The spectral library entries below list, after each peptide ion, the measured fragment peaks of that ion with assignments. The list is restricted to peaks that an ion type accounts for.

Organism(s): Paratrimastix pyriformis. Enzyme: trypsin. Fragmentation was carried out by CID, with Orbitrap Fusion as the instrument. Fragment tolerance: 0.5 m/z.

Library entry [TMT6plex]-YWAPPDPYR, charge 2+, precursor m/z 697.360
365.2 2 a1
393.3 5 b1
417.2 4 y3-H2O
435.3 92 y3
436.4 4 y3 M+1
579.3 8 b2
622.3 2 a3
650.3 26 b3
651.2 2 b3 M+1
688.4 7 precursor-H2O(2+)
744.4 9 y6
959.6 100 b6
1001.6 5 y8
1219.7 2 b8
Match probability: 0.99

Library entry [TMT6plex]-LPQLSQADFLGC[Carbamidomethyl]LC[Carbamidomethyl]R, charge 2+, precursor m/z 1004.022
315.2 30 a1
343.4 71 b1
568.3 22 b3
665.1 26 y5
681.5 26 b4
925.4 88 y7
1040.4 24 y8
1082.7 73 b8
1326.7 40 y11
1664.8 100 y14
Match probability: 0.99

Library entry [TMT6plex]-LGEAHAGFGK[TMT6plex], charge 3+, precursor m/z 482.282
354.7 4 y5(2+)
369.3 100 b5(2+)
376.4 6 y1
404.8 60 b6(2+)
423.3 5 y6(2+)
433.3 78 y2
434.1 12 y2 M+1
458.8 35 y7(2+)
476.4 18 precursor-H2O(3+)
501.3 2 a3
506.9 18 b8(2+)
529.4 31 b3
530.4 6 b3 M+1
535.4 5 b9(2+)
580.3 21 y3
581.4 7 y3 M+1
600.3 33 b4
601.2 9 b4 M+1
637.3 60 y4
638.4 14 y4 M+1
708.4 38 y5
709.5 9 y5 M+1
737.3 7 b5
738.5 2 b5 M+1
Match probability: 0.99

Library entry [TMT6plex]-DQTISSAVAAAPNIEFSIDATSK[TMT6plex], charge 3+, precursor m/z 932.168
376.3 34 y1
463.3 39 y2
564.3 29 y3
587.5 79 b10(2+)
623.0 44 b11(2+)
635.3 23 y4
687.3 30 b4
750.3 46 y5
751.4 19 y5 M+1
785.1 52 b14(2+)
863.5 18 y6
950.5 23 y7
1031.5 28 b8
1032.5 15 b8 M+1
1097.7 19 y8
1102.6 19 b9
1173.7 73 b10
1174.6 45 b10 M+1
1201.2 16 b22-H2O(2+)
1244.8 100 b11
1245.8 75 b11 M+1
1551.0 50 y12
1552.0 50 y12 M+1
Match probability: 0.99

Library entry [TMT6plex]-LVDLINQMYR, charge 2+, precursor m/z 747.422
315.4 7 a1
343.3 18 b1
442.3 12 b2
557.3 93 b3
670.3 20 b4
694.5 8 y5-NH3
711.2 14 y5
738.6 30 precursor-H2O(2+)
783.6 19 b5
824.4 10 y6
897.5 5 b6
937.6 100 y7
1052.5 22 y8
1151.7 31 y9
1156.7 16 b8
1319.9 8 b9
Match probability: 0.99